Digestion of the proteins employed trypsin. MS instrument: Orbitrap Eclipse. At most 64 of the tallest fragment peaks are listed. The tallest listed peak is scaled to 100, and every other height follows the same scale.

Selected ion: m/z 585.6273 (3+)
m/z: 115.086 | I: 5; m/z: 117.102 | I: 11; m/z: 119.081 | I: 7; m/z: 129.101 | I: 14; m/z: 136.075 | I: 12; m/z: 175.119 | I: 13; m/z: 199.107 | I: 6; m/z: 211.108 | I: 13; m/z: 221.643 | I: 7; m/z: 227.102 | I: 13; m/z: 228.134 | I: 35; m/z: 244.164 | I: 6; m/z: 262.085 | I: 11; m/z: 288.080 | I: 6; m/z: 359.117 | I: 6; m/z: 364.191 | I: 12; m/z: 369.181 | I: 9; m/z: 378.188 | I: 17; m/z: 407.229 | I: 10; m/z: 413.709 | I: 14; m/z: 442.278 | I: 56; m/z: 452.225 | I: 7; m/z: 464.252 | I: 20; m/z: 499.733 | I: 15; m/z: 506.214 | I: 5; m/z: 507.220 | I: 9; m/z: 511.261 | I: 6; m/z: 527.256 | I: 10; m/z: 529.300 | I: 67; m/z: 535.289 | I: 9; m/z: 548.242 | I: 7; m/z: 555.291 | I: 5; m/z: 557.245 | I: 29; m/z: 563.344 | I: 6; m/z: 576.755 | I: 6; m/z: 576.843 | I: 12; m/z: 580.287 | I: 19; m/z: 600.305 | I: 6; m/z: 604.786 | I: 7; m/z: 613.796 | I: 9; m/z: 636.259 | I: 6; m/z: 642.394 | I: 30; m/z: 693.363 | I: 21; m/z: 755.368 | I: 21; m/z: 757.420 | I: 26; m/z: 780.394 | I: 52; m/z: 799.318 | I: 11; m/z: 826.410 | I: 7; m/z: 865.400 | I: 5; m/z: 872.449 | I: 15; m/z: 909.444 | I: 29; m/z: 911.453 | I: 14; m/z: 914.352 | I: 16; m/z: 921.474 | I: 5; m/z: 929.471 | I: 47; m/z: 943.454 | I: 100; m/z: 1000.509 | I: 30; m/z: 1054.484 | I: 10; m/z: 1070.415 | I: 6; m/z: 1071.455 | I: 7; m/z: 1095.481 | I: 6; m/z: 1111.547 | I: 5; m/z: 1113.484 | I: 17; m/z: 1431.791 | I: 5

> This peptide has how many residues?
The peptide has 16 residues.

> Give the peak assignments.
* 175.119 = y1
* 442.278 = y4
* 221.643 = y4++
* 642.394 = y6
* 757.420 = y7
* 872.449 = y8
* 929.471 = y9
* 1000.509 = y10
* 755.368 = b6
* 378.188 = b6++
* 826.410 = b7
* 413.709 = b7++
* 499.733 = b9++
* 1113.484 = b10
* 557.245 = b10++
* 911.453 = y9-H2O
* 1111.547 = y11-H2O
* 511.261 = b4-H2O
* 369.181 = b6-H2O++
* 1095.481 = b10-H2O
* 548.242 = b10-H2O++
* 604.786 = b11-H2O++
* 199.107 = PE-CO internal
* 227.102 = PE internal

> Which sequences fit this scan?
RKEDPEAGDDLSPVAR - 99%
Probably co-isolated: VQYSSAAGPYK, charge 2, m/z 585.79; its peaks: b2 228.134, y3 407.229, y4 464.252, y5 535.289, y7 693.363, y8 780.394, y9 943.454